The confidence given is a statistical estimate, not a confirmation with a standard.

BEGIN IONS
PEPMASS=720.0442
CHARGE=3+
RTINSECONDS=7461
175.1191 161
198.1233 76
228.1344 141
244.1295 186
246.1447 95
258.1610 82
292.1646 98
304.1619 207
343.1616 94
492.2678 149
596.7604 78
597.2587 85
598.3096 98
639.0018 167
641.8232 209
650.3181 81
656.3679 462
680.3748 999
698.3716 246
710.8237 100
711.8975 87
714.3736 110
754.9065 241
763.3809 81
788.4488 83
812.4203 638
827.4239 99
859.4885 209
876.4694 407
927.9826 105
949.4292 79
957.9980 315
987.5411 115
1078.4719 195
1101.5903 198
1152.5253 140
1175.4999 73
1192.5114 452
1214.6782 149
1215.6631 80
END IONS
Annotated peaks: 175.1191 (y1 +R), 304.1619 (y2 +E), 827.4239 (y7), 492.2678 (y8++ +R), 598.3096 (y10++ +PD), 641.8232 (y11++ +S), 698.3716 (y12++ +L), 754.9065 (y13++ +I), 812.4203 (y14++ +D), 957.9980 (y16++ +YK), 639.0018 (y16+++), 244.1295 (b3 +SGV), 650.3181 (b6 +YKD), 927.9826 (b17++), 714.3736 (precursor-NH3+++), 292.1646 (YK internal)
Top candidate: SGVYKDILSPDRPLSPEER [99%]
Molecular formula: C94H152N26O32
Bond coverage: 10 of 18
Measured neutral mass: 2157.111 Da

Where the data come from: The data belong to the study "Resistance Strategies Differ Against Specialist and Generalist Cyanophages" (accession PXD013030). For digestion, trypsin was used. Acquisition details: instrument Q Exactive, fragmentation HCD.